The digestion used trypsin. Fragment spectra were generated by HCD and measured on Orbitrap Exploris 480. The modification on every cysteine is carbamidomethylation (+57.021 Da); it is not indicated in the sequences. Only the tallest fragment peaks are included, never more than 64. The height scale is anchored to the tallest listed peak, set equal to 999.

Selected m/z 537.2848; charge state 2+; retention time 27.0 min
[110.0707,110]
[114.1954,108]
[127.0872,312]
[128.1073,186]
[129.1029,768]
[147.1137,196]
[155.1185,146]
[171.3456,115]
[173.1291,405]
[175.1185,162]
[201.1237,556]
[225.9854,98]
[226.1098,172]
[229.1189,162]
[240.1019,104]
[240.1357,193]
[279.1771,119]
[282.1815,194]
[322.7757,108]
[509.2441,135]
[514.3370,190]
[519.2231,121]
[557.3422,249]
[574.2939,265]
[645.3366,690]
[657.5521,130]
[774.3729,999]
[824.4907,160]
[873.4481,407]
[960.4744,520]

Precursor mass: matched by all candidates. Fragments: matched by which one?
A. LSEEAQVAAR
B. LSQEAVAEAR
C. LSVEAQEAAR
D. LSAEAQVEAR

The answer is C. Count the b and y ions that match: 4 for A, 4 for B, 7 for C and 4 for D.

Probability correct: 99%
Fragment assignments: 175.1185 y1 | 574.2939 y5 | 645.3366 y6 | 774.3729 y7 | 873.4481 y8 | 960.4744 y9 | 201.1237 b2 | 282.1815 b3-H2O | 173.1291 a2 | 229.1189 int(VE)